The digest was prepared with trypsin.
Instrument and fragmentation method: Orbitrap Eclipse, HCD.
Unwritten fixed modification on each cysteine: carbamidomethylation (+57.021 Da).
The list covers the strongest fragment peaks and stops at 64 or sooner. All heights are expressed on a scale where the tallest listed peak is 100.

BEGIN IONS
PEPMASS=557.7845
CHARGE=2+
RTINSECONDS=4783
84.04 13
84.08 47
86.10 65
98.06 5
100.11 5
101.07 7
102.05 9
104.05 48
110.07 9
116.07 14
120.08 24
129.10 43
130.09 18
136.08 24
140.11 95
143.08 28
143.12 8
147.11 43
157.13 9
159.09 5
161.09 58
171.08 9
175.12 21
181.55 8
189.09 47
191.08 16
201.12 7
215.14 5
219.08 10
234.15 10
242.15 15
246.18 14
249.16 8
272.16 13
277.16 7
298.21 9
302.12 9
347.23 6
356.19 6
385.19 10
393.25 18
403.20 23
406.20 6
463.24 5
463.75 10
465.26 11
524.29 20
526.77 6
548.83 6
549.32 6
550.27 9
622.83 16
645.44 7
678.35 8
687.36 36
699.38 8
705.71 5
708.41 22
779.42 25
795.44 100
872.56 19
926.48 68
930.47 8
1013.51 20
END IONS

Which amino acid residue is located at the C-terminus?
K = lysine.

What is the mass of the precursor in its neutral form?
Result 1113.554 Da; calc: (m/z − 1.00728) × 2.

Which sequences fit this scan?
TSMSK[Propionyl]MFVK
Assignment confidence: 90%

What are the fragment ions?
y1 +K 147.11
y2 +V 246.18
y3 +F 393.25
y4 +M 524.29
y5 +K[Propionyl] 708.41
y6 +S 795.44
y7 +M 926.48
y7^2 463.75
y8 +S 1013.51
b2 +TS 189.09
y1-H2O 129.10
y1-NH3 130.09
b2-H2O 171.08
b3-H2O 302.12
a2 161.09
int SM-CO 191.08
int SM 219.08
int SK[Propionyl] 272.16
int MSK[Propionyl]-H2O 385.19
int MSK[Propionyl] 403.20
int K[Propionyl]MF 463.24
int SK[Propionyl]MF 550.27
imm(K-NH3) 84.08
imm(M) 104.05
imm(F) 120.08

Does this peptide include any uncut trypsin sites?
None present.

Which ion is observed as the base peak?
It is y6 at m/z 795.44: the last 6 residues (SKMFVK), charge 1+.

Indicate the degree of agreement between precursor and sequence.
Theoretical m/z = 557.7854, thus error = -1.6 ppm.

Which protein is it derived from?
Sarcoplasmic/endoplasmic reticulum calcium ATPase 2 (ATP2A2, P16615, Homo sapiens), residues 506 to 514.